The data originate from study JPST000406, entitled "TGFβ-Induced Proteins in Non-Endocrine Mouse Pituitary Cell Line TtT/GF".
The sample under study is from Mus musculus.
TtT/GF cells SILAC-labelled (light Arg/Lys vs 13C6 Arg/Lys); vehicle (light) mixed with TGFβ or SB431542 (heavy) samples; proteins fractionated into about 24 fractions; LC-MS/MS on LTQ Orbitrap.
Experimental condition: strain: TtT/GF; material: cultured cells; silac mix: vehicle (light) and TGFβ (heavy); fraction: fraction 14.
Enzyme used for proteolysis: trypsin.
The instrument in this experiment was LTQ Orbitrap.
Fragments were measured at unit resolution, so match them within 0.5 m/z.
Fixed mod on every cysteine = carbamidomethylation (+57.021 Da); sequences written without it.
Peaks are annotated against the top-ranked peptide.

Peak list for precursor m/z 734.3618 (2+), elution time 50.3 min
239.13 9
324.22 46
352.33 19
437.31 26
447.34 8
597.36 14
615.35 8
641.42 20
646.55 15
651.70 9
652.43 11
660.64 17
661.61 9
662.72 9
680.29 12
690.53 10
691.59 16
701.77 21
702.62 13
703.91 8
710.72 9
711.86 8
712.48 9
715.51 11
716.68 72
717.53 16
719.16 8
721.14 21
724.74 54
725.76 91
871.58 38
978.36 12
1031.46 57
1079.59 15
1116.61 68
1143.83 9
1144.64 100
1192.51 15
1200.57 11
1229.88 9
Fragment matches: y7 871.58; y8 +C 1031.46; y9 +L 1144.64; y10^2 +H 641.42; b2 +WH 324.22; b3 +L 437.31; b4 +C 597.36; b9 1200.57; prec-18^2 725.76
Candidate peptides:
- WHLCPTLYESR[Label:13C(6)] - 99%
Mods: a heavy SILAC label on R11; Elemental formula: C60[13C]6H96N18O18S; Mass error: +1.3 ppm; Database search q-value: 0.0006; Protein match: UPF0696 protein C11orf68 homolog (Bles03, Q8VD62); Residues: 266-276; Taxon: Mus musculus